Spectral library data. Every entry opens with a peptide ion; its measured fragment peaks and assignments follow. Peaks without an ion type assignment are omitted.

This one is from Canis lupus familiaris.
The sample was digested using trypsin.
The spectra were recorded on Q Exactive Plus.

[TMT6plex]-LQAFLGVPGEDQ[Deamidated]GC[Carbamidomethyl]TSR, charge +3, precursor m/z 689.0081
102.055 | 10 <Imm-E> / 112.087 | 8 <Imm-R-NH3> / 120.081 | 76 <Imm-F> / 133.043 | 7 <Imm-C(cam)> / 155.082 | 30 <internal PG> / 158.092 | 13 <y1-NH3> / 175.119 | 50 <y1> / 230.170 | 95 <cleaved tag> / 284.122 | 11 <internal PGE> / 315.259 | 8 <a1> /
343.254 | 16 <b1> / 363.200 | 7 <y3> / 399.152 | 16 <internal PGED> / 471.312 | 24 <b2> / 514.355 | 7 <a3> / 542.351 | 55 <b3> / 554.223 | 37 <y10^2+> / 580.254 | 16 <y5> / 691.280 | 9 <y6-H2O> / 709.293 | 37 <y6> /
802.503 | 22 <b5> / 824.317 | 18 <y7> / 859.524 | 100 <b6> / 953.360 | 9 <y8> / 958.601 | 16 <b7> / 1010.381 | 34 <y9> / 1107.437 | 70 <y10>
Posterior probability: 90%